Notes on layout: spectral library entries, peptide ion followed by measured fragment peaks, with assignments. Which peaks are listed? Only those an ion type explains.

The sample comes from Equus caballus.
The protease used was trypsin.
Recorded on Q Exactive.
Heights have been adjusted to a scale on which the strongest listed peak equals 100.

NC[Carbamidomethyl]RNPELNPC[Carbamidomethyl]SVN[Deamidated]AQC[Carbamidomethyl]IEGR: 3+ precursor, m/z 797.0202
133.043 (15) imm. C(cam)
175.119 (33) y1
199.108 (9) internal-PE-CO
227.103 (21) internal-PE
228.134 (12) internal-LN
230.096 (43) internal-PC[Carbamidomethyl]-CO
232.141 (59) y2
258.091 (47) internal-PC[Carbamidomethyl]
361.183 (20) y3
431.182 (16) b3
474.268 (15) y4
528.198 (13) b4-NH3
545.225 (31) b4
634.297 (47) y5
762.356 (17) y6
771.319 (45) b6
833.393 (52) y7
856.410 (20) a7
884.406 (34) b7
948.421 (77) y8
970.448 (15) a8
981.421 (16) b8-NH3
998.449 (100) b8
1047.493 (28) y9
1134.522 (59) y10
1294.555 (20) y11
1391.604 (33) y12
Match confidence: near certain

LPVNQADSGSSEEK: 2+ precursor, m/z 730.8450
130.086 (63) y1-NH3
147.113 (96) y1
169.133 (100) internal-PV-CO
183.149 (69) a2
197.129 (54) internal-PV
211.144 (89) b2
243.109 (20) internal-NQ
258.145 (34) y2-H2O
276.156 (23) y2
292.202 (15) b3-H2O
310.212 (12) b3
311.171 (33) internal-PVN
387.187 (12) y3-H2O
492.230 (23) y4
636.282 (17) y6
723.319 (34) y7
838.342 (29) y8
909.380 (40) y9
1020.404 (15) y10-NH3
1151.482 (46) y11
1250.543 (17) y12
Match confidence: near certain